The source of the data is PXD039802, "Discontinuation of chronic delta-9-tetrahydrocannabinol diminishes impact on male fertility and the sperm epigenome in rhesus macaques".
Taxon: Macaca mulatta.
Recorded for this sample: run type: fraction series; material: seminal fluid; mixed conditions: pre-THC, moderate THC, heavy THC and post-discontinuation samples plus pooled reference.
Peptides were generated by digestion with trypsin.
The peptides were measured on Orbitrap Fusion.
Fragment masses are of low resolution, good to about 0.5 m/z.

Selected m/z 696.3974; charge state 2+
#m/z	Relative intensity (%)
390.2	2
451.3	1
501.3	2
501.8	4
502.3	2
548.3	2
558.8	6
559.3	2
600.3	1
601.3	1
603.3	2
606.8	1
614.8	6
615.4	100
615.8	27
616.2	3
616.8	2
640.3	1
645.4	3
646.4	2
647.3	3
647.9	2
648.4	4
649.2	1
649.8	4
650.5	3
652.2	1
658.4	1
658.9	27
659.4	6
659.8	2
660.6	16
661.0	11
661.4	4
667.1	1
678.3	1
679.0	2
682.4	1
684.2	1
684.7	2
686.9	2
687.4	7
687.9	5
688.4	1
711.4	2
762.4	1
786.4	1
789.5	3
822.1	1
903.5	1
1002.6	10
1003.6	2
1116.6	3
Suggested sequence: (tmtpro)-TAALQNVNISG [90%]
PTMs: a TMTpro tag on the N-terminus | Elemental formula: C53[13C]7H103N15[15N]2O20 | Calculated mass: 1390.7741 Da | Share of listed intensity explained: 11% | Bonds covered: 5 of 10 | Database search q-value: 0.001 | Termini: one end was not made by the enzyme | Order taken from the database: T1-A3, N6-V7, I9-G11
Ions assigned: 390.2 y4, 548.3 b3, 661.4 b4, 687.4 prec-H2O 2+, 789.5 b5, 1002.6 b7, 1003.6 b7 M+1, 1116.6 b8